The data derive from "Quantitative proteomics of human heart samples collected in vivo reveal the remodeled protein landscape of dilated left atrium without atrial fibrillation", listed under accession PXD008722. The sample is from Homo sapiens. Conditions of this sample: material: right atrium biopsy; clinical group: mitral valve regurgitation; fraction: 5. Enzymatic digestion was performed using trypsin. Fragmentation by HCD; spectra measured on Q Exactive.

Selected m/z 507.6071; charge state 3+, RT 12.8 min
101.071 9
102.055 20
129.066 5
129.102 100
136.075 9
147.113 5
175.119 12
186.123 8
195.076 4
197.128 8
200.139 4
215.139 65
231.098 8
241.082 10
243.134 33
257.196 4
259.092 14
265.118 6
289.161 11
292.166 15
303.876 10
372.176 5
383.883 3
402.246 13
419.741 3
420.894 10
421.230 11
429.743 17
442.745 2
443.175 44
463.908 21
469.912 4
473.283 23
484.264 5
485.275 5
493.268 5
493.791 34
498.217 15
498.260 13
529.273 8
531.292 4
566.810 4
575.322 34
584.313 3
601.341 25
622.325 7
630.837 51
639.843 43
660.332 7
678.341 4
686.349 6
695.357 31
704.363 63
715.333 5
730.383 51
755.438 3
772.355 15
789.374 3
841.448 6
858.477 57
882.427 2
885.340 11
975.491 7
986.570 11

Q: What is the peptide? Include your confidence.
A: LEEYKKEQAINR [0.99]

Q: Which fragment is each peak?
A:
- 101.071: Imm-Q
- 102.055: Imm-E
- 136.075: Imm-Y
- 175.119: y(1)
- 215.139: a(2)
- 231.098: int. EE-CO
- 241.082: int. EE-H2O
- 243.134: b(2)
- 257.196: int. KK
- 259.092: int. EE
- 289.161: y(2)
- 292.166: int. YK
- 372.176: b(3)
- 383.883: y(9)+++
- 402.246: y(3)
- 421.230: y(7)-NH3++
- 429.743: y(7)++
- 469.912: y(11)+++
- 473.283: y(4)
- 485.275: y(8)-NH3++
- 493.791: y(8)++
- 566.810: y(9)-NH3++
- 575.322: y(9)++
- 584.313: y(5)-NH3
- 601.341: y(5)
- 630.837: y(10)-H2O++
- 639.843: y(10)++
- 695.357: y(11)-H2O++
- 704.363: y(11)++
- 730.383: y(6)
- 841.448: y(7)-NH3
- 858.477: y(7)
- 986.570: y(8)